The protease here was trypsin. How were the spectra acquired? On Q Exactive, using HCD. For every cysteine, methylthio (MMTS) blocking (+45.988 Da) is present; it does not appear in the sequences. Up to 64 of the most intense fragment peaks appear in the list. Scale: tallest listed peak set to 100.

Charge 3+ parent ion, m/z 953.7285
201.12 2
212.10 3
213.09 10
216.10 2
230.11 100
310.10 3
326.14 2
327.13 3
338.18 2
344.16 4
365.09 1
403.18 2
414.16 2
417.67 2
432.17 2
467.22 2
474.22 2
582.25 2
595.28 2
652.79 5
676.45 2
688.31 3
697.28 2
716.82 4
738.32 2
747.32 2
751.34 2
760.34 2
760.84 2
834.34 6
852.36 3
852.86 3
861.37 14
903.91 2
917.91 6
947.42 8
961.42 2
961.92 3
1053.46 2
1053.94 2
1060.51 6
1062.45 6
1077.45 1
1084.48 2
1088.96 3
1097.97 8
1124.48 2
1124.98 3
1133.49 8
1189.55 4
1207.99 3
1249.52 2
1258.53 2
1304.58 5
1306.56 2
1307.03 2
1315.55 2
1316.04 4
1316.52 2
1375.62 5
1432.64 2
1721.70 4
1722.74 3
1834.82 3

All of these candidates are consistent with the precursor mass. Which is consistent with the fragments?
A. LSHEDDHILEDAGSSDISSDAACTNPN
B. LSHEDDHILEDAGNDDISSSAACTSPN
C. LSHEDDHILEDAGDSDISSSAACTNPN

The answer is A. Compare the matched b and y ions: 31 for A, 20 for B and 26 for C.

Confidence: secure
Peak identities:
mz,ion
230.11,y2
344.16,y3
201.12,b2
338.18,b3
467.22,b4
582.25,b5
697.28,b6
834.34,b7
417.67,b7++
947.42,b8
474.22,b8++
1060.51,b9
1189.55,b10
595.28,b10++
1304.58,b11
652.79,b11++
1375.62,b12
688.31,b12++
1432.64,b13
716.82,b13++
760.34,b14++
1721.70,b16
861.37,b16++
1834.82,b17
917.91,b17++
961.42,b18++
1062.45,b20++
1097.97,b21++
1133.49,b22++
1207.99,b23++
1258.53,b24++
212.10,y2-H2O
213.09,y2-NH3
326.14,y3-H2O
327.13,y3-NH3
751.34,b14-H2O++
852.36,b16-H2O++
1053.46,b20-H2O++
1088.96,b21-H2O++
1124.48,b22-H2O++
1249.52,b24-H2O++
1307.03,b25-NH3++
216.10,TN internal
365.09,CTN internal
403.18,SSDI internal
760.84,b14++ isotope
852.86,b16-H2O++ isotope
961.92,b18++ isotope
1124.98,b22-H2O++ isotope